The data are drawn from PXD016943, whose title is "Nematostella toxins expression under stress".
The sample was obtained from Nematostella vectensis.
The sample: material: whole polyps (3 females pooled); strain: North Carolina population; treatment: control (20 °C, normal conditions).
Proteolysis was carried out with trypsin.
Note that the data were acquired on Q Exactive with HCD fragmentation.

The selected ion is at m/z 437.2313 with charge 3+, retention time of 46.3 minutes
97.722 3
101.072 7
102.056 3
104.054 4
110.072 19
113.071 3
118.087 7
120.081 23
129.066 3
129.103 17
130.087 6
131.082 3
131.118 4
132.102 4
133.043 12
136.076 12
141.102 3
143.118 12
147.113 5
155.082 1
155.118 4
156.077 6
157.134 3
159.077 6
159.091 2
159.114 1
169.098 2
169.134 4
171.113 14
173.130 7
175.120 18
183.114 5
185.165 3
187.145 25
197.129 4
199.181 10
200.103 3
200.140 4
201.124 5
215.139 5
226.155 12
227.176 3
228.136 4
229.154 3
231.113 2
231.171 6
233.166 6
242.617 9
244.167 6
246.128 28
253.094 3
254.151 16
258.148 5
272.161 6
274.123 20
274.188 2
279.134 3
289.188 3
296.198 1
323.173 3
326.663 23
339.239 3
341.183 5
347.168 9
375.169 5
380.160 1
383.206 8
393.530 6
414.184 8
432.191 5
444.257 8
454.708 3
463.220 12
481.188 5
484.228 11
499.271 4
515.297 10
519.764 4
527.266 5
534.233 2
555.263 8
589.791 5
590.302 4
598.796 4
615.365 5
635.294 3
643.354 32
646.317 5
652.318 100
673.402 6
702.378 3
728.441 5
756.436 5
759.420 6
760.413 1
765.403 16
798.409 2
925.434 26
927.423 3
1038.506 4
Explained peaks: y1 = 175.120, y3 = 347.168, y4 = 484.228, y4²⁺ = 242.617, y5 = 555.263, y6 = 652.318, y6²⁺ = 326.663, y7 = 765.403, y7²⁺ = 383.206, y8 = 925.434, y8²⁺ = 463.220, y9²⁺ = 519.764, y11²⁺ = 598.796, b2 = 171.113, b3 = 272.161, y6-NH3 = 635.294, y8-NH3²⁺ = 454.708, y11-H2O²⁺ = 589.791, b3-H2O = 254.151, b5-H2O = 527.266, a2 = 143.118, a3 = 244.167, int. GT-CO = 131.082, int. PA-CO = 141.102, int. GT = 159.077, int. PA = 169.098, int. TI-CO = 187.145, int. TI-H2O = 197.129, int. TI = 215.139, int. IC(+57.02)-CO = 246.128, int. IC(+57.02) = 274.123, int. TIC(+57.02) = 375.169, int. GTIC(+57.02) = 432.191, immonium H = 110.072, immonium C(cam) = 133.043
Possible peptides:
- IGTIC(+57.02)LPAHGDR (0.99)
Share of listed intensity explained: 57% | Bond coverage: 10 of 11 | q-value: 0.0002